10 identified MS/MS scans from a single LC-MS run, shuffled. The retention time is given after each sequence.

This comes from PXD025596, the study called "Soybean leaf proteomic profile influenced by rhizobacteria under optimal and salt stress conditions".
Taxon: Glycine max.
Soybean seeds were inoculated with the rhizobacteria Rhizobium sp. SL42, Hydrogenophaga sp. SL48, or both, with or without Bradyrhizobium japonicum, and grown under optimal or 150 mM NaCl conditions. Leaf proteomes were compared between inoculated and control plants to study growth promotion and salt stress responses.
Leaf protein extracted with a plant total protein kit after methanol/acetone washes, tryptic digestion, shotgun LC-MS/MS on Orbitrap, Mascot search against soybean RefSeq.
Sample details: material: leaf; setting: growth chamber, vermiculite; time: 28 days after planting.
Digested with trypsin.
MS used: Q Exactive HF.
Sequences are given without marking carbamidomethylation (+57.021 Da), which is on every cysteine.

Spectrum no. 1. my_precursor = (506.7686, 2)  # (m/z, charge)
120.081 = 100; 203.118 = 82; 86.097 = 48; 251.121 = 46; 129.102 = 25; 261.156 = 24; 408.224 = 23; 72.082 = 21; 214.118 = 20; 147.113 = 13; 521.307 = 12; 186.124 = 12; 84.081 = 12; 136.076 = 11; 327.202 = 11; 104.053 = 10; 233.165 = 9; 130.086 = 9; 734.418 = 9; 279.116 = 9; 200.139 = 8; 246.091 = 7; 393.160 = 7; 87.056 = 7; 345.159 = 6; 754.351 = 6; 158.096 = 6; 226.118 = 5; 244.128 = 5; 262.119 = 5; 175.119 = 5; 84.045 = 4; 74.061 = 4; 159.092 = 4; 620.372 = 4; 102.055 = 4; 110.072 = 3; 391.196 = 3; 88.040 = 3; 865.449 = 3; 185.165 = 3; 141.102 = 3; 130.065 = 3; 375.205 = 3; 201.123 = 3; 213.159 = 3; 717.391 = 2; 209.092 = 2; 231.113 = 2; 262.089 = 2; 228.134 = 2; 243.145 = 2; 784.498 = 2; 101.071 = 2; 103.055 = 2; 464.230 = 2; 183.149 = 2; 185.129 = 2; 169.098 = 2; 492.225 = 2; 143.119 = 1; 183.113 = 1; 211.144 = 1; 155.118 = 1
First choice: FMNVIFNK
Confidence in the match: very strong, 99%
Fragment ions:
m/z 120.081: Imm-F
m/z 86.097: Imm-L/I
m/z 251.121: a2
m/z 129.102: y1-H2O
m/z 261.156: y2
m/z 408.224: y3
m/z 72.082: Imm-V
m/z 214.118: internal-NV
m/z 147.113: y1
m/z 521.307: y4
m/z 186.124: internal-NV-CO
m/z 84.081: Imm-K-NH3
m/z 327.202: internal-NVI
m/z 104.053: Imm-M
m/z 130.086: y1-NH3
m/z 734.418: y6
m/z 279.116: b2
m/z 246.091: internal-MN
m/z 393.160: b3
m/z 87.056: Imm-N
m/z 345.159: internal-MNV
m/z 244.128: y2-NH3
m/z 262.119: internal-FN
m/z 620.372: y5
m/z 391.196: y3-NH3
m/z 865.449: y7
m/z 185.165: internal-VI-CO
m/z 375.205: internal-IFN
m/z 213.159: internal-VI
m/z 717.391: y6-NH3
m/z 243.145: y2-H2O
m/z 464.230: a4
m/z 492.225: b4
Elution time: 94.8 minutes

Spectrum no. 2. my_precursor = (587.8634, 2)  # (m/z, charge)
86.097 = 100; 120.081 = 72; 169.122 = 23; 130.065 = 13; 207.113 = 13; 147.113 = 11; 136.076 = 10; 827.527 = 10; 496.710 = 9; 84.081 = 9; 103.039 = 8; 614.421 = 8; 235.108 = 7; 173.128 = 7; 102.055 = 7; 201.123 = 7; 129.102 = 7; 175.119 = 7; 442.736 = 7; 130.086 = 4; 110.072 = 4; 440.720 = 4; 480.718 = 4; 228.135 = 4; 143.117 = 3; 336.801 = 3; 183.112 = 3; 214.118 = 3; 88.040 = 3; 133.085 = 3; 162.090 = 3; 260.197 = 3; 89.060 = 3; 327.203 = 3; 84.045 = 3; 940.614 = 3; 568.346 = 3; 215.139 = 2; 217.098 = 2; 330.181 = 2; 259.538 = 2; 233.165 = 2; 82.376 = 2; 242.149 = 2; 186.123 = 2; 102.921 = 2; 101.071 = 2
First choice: FSINVLQLLK
Confidence in the match: very strong, 99%
Fragment ions:
m/z 86.097: Imm-L/I
m/z 120.081: Imm-F
m/z 207.113: a2
m/z 147.113: y1
m/z 827.527: y7
m/z 84.081: Imm-K-NH3
m/z 614.421: y5
m/z 235.108: b2
m/z 173.128: internal-SI-CO
m/z 201.123: internal-SI
m/z 129.102: y1-H2O
m/z 130.086: y1-NH3
m/z 228.135: internal-IN
m/z 183.112: internal-SI-H2O
m/z 214.118: internal-NV
m/z 260.197: y2
m/z 327.203: internal-INV
m/z 84.045: Imm-Q-NH3
m/z 940.614: y8
m/z 217.098: b2-H2O
m/z 330.181: b3-H2O
m/z 242.149: internal-LQ
m/z 186.123: internal-NV-CO
m/z 101.071: Imm-Q
Elution time: 128.7 minutes

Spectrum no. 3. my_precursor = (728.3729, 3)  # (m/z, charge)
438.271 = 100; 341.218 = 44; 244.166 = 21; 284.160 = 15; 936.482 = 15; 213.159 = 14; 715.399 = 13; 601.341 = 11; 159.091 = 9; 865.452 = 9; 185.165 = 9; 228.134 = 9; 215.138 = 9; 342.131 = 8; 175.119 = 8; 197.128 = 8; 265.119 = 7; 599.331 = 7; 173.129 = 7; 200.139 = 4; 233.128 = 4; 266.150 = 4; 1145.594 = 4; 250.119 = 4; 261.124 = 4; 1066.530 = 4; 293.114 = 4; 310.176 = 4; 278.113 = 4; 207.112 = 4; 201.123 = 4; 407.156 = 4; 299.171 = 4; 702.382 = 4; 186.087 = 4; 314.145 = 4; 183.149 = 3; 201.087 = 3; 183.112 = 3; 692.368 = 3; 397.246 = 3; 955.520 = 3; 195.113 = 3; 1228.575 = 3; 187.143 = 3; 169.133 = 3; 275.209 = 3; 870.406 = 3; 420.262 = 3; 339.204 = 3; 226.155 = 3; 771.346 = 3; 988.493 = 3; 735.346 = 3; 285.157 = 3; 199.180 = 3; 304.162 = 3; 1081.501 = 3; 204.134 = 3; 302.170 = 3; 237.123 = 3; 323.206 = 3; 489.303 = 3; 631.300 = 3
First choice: LSTLGQQINYEAYTYPPPK
Confidence in the match: very strong, 99%
Fragment ions:
m/z 438.271: y4
m/z 341.218: y3
m/z 244.166: y2
m/z 284.160: b3-H2O
m/z 936.482: y8
m/z 865.452: y7
m/z 228.134: internal-IN
m/z 215.138: internal-TL
m/z 197.128: internal-TL-H2O
m/z 265.119: internal-YT
m/z 173.129: a2
m/z 200.139: internal-IN-CO
m/z 233.128: internal-YP-CO
m/z 250.119: internal-NY-CO
m/z 261.124: internal-YP
m/z 293.114: internal-YE
m/z 278.113: internal-NY
m/z 201.123: b2
m/z 407.156: internal-NYE
m/z 299.171: internal-LGQ
m/z 702.382: y6
m/z 186.087: internal-GQ
m/z 314.145: internal-GQQ
m/z 201.087: internal-EA
m/z 183.112: b2-H2O
m/z 397.246: b4-H2O
m/z 955.520: b9
m/z 195.113: internal-PP
m/z 187.143: internal-TL-CO
m/z 420.262: y4-H2O
m/z 226.155: y2-H2O
m/z 302.170: b3
m/z 237.123: internal-YT-CO
m/z 323.206: y3-H2O
Elution time: 97.1 minutes

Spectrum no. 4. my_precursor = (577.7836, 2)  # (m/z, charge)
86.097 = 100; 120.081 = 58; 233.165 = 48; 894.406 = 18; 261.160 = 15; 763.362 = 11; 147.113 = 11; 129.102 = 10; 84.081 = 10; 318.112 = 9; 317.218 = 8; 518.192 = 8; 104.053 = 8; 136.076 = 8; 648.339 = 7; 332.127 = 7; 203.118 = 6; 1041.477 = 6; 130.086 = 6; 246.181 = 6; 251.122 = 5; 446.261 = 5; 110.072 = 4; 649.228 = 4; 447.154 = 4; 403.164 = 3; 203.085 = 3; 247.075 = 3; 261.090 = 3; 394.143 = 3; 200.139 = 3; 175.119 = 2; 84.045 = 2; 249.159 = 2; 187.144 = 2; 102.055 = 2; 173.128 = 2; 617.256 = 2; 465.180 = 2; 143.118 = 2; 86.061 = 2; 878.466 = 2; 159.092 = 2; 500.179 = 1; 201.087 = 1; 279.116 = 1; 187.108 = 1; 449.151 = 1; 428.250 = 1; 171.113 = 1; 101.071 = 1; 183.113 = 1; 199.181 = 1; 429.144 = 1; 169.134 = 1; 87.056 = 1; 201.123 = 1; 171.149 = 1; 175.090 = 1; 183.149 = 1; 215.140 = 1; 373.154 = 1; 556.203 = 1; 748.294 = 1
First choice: IFMDAMEAVK
Confidence in the match: very strong, 99%
Fragment ions:
m/z 86.097: Imm-L/I
m/z 120.081: Imm-F
m/z 233.165: a2
m/z 894.406: y8
m/z 261.160: b2
m/z 763.362: y7
m/z 147.113: y1
m/z 129.102: y1-H2O
m/z 84.081: Imm-K-NH3
m/z 318.112: internal-MDA
m/z 317.218: y3
m/z 104.053: Imm-M
m/z 648.339: y6
m/z 332.127: internal-AME
m/z 1041.477: y9
m/z 130.086: y1-NH3
m/z 246.181: y2
m/z 251.122: internal-FM-CO
m/z 446.261: y4
m/z 447.154: internal-DAME
m/z 403.164: internal-AMEA
m/z 203.085: internal-AM
m/z 247.075: internal-MD
m/z 261.090: internal-ME
m/z 394.143: internal-FMD
m/z 84.045: Imm-E-H2O
m/z 102.055: Imm-E
m/z 465.180: internal-FMDA
m/z 143.118: internal-AV-CO
m/z 201.087: internal-EA
m/z 279.116: internal-FM
m/z 449.151: internal-MDAM
m/z 428.250: y4-H2O
m/z 171.113: internal-AV
m/z 175.090: internal-AM-CO
Elution time: 93.7 minutes

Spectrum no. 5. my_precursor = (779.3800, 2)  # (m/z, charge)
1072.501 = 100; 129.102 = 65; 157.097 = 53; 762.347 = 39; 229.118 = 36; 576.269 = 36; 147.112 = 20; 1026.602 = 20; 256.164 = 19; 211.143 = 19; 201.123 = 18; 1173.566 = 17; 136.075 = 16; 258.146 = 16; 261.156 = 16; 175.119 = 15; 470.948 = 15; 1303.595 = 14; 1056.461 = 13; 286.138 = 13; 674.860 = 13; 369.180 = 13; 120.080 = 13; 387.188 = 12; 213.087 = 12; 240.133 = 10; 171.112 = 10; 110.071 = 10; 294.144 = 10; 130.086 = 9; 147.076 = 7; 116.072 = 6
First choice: VGVETPVNWGNEEK
Confidence in the match: very strong, 99%
Fragment ions:
m/z 1072.501: y9
m/z 129.102: a2
m/z 157.097: b2
m/z 229.118: internal-VE
m/z 147.112: y1
m/z 256.164: b3
m/z 201.123: internal-VE-CO
m/z 258.146: y2-H2O
m/z 286.138: internal-GVE
m/z 387.188: y3-H2O
m/z 130.086: y1-NH3
Elution time: 82.0 minutes

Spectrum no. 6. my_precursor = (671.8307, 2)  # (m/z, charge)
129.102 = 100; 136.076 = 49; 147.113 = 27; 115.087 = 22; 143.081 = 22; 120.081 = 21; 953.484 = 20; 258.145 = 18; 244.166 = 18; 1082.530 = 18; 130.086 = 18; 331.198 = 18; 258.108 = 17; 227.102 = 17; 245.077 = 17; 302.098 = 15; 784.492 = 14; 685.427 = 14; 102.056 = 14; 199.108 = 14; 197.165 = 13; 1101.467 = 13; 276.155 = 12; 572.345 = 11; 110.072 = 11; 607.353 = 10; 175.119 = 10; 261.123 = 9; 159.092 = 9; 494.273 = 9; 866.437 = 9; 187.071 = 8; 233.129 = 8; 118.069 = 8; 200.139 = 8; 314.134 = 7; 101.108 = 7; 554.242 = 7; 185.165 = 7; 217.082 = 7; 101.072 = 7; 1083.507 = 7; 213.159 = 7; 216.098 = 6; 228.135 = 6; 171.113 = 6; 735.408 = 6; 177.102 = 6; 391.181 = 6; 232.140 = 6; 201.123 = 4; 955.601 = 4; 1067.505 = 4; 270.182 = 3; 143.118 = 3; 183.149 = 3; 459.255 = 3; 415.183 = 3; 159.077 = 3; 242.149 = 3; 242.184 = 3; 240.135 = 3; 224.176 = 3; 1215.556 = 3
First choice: KIGFDLDYDEK
Confidence in the match: very strong, 99%
Fragment ions:
m/z 129.102: y1-H2O
m/z 136.076: Imm-Y
m/z 147.113: y1
m/z 120.081: Imm-F
m/z 258.145: y2-H2O
m/z 130.086: y1-NH3
m/z 102.056: Imm-E
m/z 1101.467: y9
m/z 276.155: y2
m/z 101.108: a1
m/z 554.242: y4
m/z 391.181: y3
m/z 1067.505: b9
m/z 242.184: b2
m/z 224.176: b2-H2O
Looks chimeric with: AADEGLVIIQSPK (2+), giving b2 143.081, y2 244.166, b3 258.108, y3 331.198, y4 459.255, y7 784.492
Elution time: 84.8 minutes

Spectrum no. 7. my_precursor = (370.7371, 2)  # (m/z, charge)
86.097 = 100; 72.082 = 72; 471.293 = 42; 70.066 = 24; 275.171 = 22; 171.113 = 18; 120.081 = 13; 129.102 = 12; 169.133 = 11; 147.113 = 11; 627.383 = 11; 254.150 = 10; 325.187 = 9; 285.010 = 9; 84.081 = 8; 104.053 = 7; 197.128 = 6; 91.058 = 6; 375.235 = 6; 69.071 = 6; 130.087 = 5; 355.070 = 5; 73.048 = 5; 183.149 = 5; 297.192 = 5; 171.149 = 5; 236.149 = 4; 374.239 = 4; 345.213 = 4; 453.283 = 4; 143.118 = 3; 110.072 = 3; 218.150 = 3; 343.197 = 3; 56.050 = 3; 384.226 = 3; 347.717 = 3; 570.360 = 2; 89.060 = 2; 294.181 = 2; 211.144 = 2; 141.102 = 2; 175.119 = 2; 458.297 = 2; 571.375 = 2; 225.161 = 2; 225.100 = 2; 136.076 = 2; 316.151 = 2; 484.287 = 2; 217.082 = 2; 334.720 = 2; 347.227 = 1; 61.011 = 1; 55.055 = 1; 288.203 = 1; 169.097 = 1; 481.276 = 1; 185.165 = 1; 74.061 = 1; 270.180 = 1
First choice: IGVPVGAK
Confidence in the match: very strong, 99%
Fragment ions:
m/z 86.097: Imm-L/I
m/z 72.082: Imm-V
m/z 471.293: y5
m/z 70.066: Imm-P
m/z 275.171: y3
m/z 171.113: b2
m/z 129.102: y1-H2O
m/z 169.133: internal-VP-CO
m/z 147.113: y1
m/z 627.383: y7
m/z 254.150: internal-GVP
m/z 325.187: internal-PVGA
m/z 84.081: Imm-K-NH3
m/z 197.128: internal-VP
m/z 130.087: y1-NH3
m/z 236.149: y5²⁺
m/z 374.239: y4
m/z 143.118: a2
m/z 218.150: y2
m/z 570.360: y6
m/z 270.180: b3
Elution time: 53.1 minutes

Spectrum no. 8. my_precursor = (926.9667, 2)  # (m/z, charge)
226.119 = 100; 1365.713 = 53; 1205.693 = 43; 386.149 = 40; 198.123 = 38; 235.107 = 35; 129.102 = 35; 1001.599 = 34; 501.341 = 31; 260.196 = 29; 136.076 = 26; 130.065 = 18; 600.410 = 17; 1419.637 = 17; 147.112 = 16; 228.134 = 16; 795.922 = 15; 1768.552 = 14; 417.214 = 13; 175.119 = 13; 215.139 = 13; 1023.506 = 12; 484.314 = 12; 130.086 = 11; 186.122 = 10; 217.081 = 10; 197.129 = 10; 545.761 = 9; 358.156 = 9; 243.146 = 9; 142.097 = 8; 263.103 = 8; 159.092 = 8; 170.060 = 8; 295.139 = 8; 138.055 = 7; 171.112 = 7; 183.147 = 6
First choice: DFPQCGFSNTVVQILK
Confidence in the match: very strong, 99%
Fragment ions:
m/z 1365.713: y12
m/z 1205.693: y11
m/z 386.149: internal-PQC
m/z 235.107: a2
m/z 129.102: y1-H2O
m/z 1001.599: y9
m/z 501.341: y4
m/z 260.196: y2
m/z 600.410: y5
m/z 147.112: y1
m/z 795.922: y14²⁺
m/z 484.314: y4-NH3
m/z 130.086: y1-NH3
m/z 263.103: b2
Elution time: 116.3 minutes

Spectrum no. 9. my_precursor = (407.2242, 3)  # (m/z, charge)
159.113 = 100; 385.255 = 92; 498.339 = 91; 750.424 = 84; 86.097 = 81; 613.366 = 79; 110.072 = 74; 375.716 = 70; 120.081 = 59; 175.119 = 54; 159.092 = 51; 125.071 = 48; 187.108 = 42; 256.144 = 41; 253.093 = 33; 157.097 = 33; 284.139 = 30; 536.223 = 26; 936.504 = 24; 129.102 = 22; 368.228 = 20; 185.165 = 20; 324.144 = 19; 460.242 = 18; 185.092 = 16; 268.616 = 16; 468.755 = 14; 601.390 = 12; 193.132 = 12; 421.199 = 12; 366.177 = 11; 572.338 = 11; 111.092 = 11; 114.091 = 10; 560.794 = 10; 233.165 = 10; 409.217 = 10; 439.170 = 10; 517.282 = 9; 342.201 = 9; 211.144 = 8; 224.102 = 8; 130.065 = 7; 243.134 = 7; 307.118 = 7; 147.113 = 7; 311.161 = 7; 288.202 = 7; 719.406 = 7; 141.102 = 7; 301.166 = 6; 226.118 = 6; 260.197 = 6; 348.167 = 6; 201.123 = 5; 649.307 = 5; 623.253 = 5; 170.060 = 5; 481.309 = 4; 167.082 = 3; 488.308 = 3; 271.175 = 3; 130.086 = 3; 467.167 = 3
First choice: VSPWHDIPLR
Confidence in the match: very strong, 99%
Fragment ions:
m/z 159.113: a2
m/z 385.255: y3
m/z 498.339: y4
m/z 750.424: y6
m/z 86.097: Imm-L/I
m/z 613.366: y5
m/z 110.072: Imm-H
m/z 375.716: y6²⁺
m/z 175.119: y1
m/z 159.092: Imm-W
m/z 187.108: b2
m/z 256.144: internal-PW-CO
m/z 253.093: internal-HD
m/z 157.097: internal-SP-CO
m/z 284.139: internal-PW
m/z 536.223: internal-PWHD
m/z 936.504: y7
m/z 368.228: y3-NH3
m/z 324.144: internal-WH
m/z 460.242: y7-NH3²⁺
m/z 185.092: internal-SP
m/z 468.755: y7²⁺
m/z 193.132: y3²⁺
m/z 421.199: internal-PWH
m/z 366.177: internal-HDI
m/z 560.794: y9²⁺
m/z 439.170: internal-WHD
m/z 517.282: y8²⁺
m/z 211.144: internal-IP
m/z 288.202: y2
m/z 649.307: internal-PWHDI
m/z 481.309: y4-NH3
m/z 167.082: internal-SP-H2O
m/z 271.175: y2-NH3
Elution time: 88.5 minutes

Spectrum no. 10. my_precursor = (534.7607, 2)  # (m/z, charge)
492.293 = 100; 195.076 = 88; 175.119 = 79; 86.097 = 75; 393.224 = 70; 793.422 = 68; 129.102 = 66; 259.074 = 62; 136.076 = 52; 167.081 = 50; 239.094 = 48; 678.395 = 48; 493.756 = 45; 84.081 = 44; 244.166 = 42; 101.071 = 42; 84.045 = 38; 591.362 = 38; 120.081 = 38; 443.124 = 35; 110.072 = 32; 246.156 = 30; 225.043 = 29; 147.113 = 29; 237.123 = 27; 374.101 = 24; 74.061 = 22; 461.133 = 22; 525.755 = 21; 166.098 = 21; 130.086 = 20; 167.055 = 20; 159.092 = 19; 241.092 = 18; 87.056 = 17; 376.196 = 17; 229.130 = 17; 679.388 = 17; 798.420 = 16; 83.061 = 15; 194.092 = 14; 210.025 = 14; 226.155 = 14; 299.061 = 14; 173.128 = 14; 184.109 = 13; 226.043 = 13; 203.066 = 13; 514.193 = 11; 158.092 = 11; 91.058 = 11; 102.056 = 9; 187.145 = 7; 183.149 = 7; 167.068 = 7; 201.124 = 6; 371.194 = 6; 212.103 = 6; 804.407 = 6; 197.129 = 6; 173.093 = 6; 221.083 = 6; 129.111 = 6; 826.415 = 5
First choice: QM[Oxidation]DSVVFAR
Confidence in the match: very strong, 99%
Fragment ions:
m/z 492.293: y4
m/z 175.119: y1
m/z 393.224: y3
m/z 793.422: y7
m/z 259.074: b2-NH3
m/z 678.395: y6
m/z 101.071: a1
m/z 84.045: Imm-Q-NH3
m/z 591.362: y5
m/z 120.081: Imm-F
m/z 246.156: y2
m/z 374.101: b3-NH3
m/z 461.133: b4-NH3
m/z 525.755: p-H2O²⁺
m/z 376.196: y3-NH3
m/z 229.130: y2-NH3
m/z 158.092: y1-NH3
m/z 212.103: b2-CH4SO
Elution time: 60.0 minutes